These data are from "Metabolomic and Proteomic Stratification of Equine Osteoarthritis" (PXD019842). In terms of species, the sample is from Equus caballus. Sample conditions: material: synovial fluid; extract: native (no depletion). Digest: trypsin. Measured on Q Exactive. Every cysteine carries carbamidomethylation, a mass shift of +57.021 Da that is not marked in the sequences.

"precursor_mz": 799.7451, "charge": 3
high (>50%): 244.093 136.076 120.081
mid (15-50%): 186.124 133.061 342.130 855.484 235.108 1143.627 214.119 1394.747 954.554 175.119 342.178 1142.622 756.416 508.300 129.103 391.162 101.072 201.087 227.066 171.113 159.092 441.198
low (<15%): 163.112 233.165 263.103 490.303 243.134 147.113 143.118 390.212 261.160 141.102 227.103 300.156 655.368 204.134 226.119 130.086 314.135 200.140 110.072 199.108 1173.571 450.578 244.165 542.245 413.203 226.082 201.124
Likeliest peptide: DQFLEVAEAPEDVVVTFPVHR
Confidence: 0.90
Modified residues: none
Calculated mass: 2396.2012 Da
Mass error: +5.1 ppm
Bond coverage: 9 of 20
From protein: Alpha-1-B glycoprotein (A1BG, F6VJR6)
Protein's organism: Equus caballus
Peptide ends: one end was not made by the enzyme
What each peak is:
ion	m/z
b2	244.09
immonium F	120.08
internal-PED	342.13
y7	855.48
y12	1394.75
y8	954.55
y1	175.12
y6	756.42
y4	508.30
b3	391.16
immonium Q	101.07
b2-NH3	227.07
internal-PEDV	441.20
internal-EVA	300.16
y5	655.37
immonium H	110.07
b2-H2O	226.08